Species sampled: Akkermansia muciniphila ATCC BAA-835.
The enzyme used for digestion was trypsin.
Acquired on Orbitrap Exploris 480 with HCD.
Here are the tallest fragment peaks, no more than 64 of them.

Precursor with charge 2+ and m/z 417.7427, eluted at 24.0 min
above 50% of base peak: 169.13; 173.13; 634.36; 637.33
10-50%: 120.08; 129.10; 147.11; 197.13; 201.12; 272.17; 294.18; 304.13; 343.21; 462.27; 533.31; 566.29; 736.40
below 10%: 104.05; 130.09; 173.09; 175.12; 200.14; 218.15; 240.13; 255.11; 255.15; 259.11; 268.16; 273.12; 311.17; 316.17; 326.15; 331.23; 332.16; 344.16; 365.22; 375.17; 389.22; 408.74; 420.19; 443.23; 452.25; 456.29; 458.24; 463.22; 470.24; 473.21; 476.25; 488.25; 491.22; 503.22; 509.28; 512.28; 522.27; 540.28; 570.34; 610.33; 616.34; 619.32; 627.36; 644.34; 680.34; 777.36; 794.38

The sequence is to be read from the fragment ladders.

The precursor's neutral mass is 833.471 Da, given m/z 417.7427 and charge 2+.

y-ion series, C-terminus onward, starting at 19.018 (water plus a proton):
y1 147.11: +128.09 = K
y2 218.15: +71.04 = A
y3 331.23: +113.08 = L/I
y4 462.27: +131.04 = M
y5 533.31: +71.04 = A
y6 634.36: +101.05 = T
The gap from the last y ion to the whole peptide (MH+) is 200.12, which corresponds to a gap that may be L/I + S, or T + V (this step gives no order)

Putting the steps together: [gap 200.12]TAMLAK. This is not a full sequence. Any L could be I.

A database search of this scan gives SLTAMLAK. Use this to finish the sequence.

200.12 = SL (calculated 200.116)
Whole peptide: calculated 833.468 Da, measured 833.471.

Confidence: very strong, 99%
Peak assignments: 147.11 is y1, 218.15 is y2, 331.23 is y3, 462.27 is y4, 533.31 is y5, 634.36 is y6, 201.12 is b2, 129.10 is y1-H2O, 130.09 is y1-NH3, 200.14 is y2-H2O, 365.22 is y7-H2O(2+), 173.13 is a2, 408.74 is prec-H2O(2+), 304.13 is internal TAM, 316.17 is internal AML, 104.05 is imm(M)
Another precursor seems to contribute: KYPSFGNLAPR (3+, m/z 417.23): 175.12 is y1, 272.17 is y2, 343.21 is y3, 456.29 is y4, 476.25 is b4, 570.34 is y5, 627.36 is y6, 680.34 is b6, 794.38 is b7